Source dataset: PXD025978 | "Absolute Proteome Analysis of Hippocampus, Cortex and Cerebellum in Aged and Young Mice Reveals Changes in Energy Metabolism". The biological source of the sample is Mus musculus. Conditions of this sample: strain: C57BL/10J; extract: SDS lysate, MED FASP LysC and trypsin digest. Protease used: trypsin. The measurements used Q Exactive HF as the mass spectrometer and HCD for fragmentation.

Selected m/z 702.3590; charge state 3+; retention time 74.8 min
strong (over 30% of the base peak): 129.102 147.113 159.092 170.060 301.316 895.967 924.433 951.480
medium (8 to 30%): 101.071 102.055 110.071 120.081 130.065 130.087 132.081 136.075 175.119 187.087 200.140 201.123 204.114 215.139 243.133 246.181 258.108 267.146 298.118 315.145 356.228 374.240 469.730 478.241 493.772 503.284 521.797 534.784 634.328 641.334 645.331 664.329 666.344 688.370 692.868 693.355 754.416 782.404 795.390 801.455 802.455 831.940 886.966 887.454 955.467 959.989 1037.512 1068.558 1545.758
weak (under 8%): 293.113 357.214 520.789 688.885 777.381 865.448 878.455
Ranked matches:
1) WQQVRQELLEEYEQVK (99%)
Elemental formula: C94H145N25O30; Precursor error: -1.8 ppm; Intensity explained: 61%; Protein: Katanin p60 ATPase-containing subunit A-like 1 (Katnal1, Q8K0T4); Protein's organism: Mus musculus
Fragment assignments: 101.071: Q immonium | 102.055: E immonium | 129.102: y1-H2O | 130.087: y1-NH3 | 136.075: Y immonium | 147.113: y1 | 159.092: W immonium | 215.139: int(EL-CO) | 243.133: int(EL) | 246.181: y2 | 258.108: int(QE) | 293.113: int(EY) | 298.118: b2-NH3 | 315.145: b2 | 356.228: y3-H2O | 357.214: y3-NH3 | 374.240: y3 | 469.730: b7-NH3^2+ | 478.241: b7^2+ | 503.284: y4 | 534.784: b8^2+ | 666.344: y5 | 777.381: y6-H2O | 782.404: y12^2+ | 795.390: y6 | 831.940: y13^2+ | 886.966: y14-H2O^2+ | 887.454: y14-NH3^2+ | 895.967: y14^2+ | 924.433: y7 | 951.480: y15-NH3^2+ | 955.467: b7 | 959.989: y15^2+ | 1037.512: y8 | 1068.558: b8